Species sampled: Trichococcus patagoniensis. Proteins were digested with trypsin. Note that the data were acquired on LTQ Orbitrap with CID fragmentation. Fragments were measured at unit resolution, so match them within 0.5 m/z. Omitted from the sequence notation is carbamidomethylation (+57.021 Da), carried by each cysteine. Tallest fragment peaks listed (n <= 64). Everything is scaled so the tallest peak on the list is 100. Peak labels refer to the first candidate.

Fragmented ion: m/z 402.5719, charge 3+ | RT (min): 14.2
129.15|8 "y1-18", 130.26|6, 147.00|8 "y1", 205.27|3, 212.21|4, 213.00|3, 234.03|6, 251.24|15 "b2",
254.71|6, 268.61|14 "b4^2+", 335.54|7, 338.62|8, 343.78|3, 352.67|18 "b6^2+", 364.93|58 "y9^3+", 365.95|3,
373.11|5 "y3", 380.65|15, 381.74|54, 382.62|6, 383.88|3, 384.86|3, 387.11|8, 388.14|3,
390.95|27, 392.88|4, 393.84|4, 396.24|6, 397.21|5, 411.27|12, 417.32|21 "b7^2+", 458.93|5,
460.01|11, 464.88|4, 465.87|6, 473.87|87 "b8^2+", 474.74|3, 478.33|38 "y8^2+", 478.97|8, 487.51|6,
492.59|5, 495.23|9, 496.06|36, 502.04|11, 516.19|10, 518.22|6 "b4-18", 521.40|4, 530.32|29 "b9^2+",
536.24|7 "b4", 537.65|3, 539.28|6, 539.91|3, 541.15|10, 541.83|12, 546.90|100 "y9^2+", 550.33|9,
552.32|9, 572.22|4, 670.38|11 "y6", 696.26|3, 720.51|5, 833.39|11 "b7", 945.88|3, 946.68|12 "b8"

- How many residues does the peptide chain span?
  10 residues long.

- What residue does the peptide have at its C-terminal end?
  Lysine (K)

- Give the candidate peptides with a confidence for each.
  LHREPAEIIK
Assignment confidence: 99%

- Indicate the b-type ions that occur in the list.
  b2, b4, b6, b7, b8 and b9.

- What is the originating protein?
  Translation initiation factor IF-2 (infB, A0A2T5IKA0), residues 253 to 262.

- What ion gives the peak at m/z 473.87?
  Identity of m/z 473.87: b8^2+ - the first 8 residues (LHREPAEI), charge 2+.